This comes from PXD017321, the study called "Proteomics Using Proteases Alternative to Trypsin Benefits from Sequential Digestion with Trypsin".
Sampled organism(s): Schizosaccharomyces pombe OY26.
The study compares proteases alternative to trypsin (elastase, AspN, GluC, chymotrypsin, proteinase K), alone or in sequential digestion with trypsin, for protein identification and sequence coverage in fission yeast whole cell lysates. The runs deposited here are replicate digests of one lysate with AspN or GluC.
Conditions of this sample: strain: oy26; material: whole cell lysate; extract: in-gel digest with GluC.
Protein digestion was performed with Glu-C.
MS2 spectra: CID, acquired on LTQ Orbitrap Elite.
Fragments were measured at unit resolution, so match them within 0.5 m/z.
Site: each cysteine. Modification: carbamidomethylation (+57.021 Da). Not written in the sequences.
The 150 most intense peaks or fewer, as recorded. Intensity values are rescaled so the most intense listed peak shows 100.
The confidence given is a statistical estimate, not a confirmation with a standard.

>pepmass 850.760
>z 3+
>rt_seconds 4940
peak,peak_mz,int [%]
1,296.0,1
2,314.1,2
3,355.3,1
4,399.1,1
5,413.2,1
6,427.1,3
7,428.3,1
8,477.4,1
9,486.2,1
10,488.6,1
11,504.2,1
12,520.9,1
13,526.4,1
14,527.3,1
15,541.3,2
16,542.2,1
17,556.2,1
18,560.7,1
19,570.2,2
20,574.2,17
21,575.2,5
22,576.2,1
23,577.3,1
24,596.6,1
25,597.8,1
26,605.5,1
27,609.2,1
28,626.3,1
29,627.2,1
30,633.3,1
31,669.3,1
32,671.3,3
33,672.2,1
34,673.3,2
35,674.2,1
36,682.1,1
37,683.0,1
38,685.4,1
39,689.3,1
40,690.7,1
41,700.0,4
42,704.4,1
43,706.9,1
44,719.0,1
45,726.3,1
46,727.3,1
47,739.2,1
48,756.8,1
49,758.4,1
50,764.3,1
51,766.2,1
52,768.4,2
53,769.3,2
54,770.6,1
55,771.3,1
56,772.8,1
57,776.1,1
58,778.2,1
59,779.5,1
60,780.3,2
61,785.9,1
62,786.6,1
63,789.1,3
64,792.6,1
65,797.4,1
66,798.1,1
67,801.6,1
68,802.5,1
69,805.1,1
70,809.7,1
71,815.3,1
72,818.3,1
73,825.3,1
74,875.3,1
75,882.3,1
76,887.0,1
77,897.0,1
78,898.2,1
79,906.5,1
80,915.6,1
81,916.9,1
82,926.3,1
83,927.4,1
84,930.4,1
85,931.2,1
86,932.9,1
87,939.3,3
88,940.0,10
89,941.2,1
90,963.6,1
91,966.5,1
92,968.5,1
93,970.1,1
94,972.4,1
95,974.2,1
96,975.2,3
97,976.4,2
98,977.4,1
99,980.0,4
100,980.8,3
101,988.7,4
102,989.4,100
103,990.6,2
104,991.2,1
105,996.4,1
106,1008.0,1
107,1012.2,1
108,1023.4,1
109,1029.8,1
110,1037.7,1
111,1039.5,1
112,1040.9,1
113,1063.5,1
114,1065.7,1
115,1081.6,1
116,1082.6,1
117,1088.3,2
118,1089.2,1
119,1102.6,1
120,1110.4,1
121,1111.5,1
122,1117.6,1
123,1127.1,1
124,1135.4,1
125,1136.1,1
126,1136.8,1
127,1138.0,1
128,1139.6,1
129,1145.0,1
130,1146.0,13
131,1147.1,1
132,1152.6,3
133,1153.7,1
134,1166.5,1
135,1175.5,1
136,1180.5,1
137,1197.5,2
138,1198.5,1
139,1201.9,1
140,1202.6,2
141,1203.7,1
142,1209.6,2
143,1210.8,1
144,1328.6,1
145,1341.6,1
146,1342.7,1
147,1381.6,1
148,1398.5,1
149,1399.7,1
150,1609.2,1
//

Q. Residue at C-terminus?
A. Glutamate [E].

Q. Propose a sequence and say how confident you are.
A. LANAKEPSDLIGPGGRDGEVPTDLE, very high

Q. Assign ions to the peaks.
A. b6(2+) (314.1), y5 (574.2), y5 13C (575.2), y13(2+) (671.3), y6 (673.3), y6 13C (674.2), y14(2+) (700.0), b16(2+) (789.1), b19(2+) (939.3), b20-18(2+) (980.0), b20(2+) (989.4), b22(2+) (1088.3), b23(2+) (1146.0), b11 (1152.6), b11 13C (1153.7)

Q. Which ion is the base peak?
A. m/z 989.4 is identified as b20(2+), representing the first 20 residues (LANAKEPSDLIGPGGRDGEV), charge 2+.